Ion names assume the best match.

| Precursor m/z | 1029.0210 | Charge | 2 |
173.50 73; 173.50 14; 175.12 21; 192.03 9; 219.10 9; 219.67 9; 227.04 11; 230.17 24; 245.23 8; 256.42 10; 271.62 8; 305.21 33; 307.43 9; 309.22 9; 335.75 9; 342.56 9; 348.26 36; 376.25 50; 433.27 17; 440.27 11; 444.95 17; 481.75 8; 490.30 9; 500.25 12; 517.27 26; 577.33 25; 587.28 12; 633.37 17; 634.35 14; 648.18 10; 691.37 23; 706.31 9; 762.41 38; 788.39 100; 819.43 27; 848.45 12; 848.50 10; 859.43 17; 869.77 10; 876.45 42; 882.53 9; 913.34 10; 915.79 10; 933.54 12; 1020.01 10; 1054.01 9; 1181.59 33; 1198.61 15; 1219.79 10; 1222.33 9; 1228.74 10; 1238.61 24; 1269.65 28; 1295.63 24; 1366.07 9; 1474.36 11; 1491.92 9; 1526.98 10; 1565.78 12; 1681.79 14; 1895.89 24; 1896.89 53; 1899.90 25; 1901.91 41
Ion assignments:
* 788.39 = y8+
* 376.25 = b1+
* 876.45 = b9+
* 762.41 = b7+
* 348.26 = a1+
* 305.21 = tag ion
* 1181.59 = y13+
* 1269.65 = b14+
* 819.43 = b8+
* 517.27 = y5+
* 577.33 = b4+
* 1238.61 = y14+
* 1295.63 = y15+
* 691.37 = b6+
* 175.12 = y1+
* 859.43 = y9+
* 433.27 = b2+
* 1198.61 = b13+
* 634.35 = b5+
* 1681.79 = y21+
* 500.25 = y5-NH3+
* 848.45 = a9+
* 587.28 = y6-NH3+
* 1020.01 = precursor-H2O++
* 490.30 = b3+
Leading candidate: [TMTpro]-AGGSGGAGGPGPAAPSSPSSAR [99%]
Mass error: +0.8 ppm; From protein: ubiquitinyl hydrolase 1 (Usp31, D3ZU27); Measured neutral mass: 2056.027 Da; Order not fixed by the main ion series: P10-A13, P15-S17, P18-A21

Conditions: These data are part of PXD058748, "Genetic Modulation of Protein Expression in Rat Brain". Species of origin: Rattus norvegicus. Experimental condition: material: whole brain. Digested with trypsin. The instrument was Orbitrap Fusion, and the fragmentation method was HCD.